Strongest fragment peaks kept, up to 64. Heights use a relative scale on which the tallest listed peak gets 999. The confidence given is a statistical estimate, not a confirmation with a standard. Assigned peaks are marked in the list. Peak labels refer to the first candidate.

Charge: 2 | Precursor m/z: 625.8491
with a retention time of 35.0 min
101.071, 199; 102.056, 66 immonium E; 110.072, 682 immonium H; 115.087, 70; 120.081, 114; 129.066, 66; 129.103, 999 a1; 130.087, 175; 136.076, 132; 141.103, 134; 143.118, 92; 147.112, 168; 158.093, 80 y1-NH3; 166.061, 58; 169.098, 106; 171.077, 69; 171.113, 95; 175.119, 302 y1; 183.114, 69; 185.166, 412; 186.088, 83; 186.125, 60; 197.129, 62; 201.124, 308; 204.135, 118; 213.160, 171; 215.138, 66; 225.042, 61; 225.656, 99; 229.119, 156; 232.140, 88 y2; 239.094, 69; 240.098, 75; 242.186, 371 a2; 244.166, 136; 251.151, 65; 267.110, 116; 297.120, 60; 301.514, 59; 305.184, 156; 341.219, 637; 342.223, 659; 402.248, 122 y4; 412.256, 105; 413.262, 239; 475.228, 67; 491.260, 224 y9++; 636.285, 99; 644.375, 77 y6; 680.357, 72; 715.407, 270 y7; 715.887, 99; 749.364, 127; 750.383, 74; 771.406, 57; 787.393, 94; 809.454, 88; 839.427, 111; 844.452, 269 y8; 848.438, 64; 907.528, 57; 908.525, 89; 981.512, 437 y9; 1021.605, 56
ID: (cam)-VIHEALEGIGR (prob. 50%)
Neutral mass: 1249.684 Da

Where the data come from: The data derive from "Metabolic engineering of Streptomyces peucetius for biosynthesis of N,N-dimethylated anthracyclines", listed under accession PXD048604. This sample is of Streptomyces peucetius subsp. caesius origin. Protein digestion was performed with trypsin. The mass spectrometer used was Q Exactive HF, with HCD as the fragmentation method.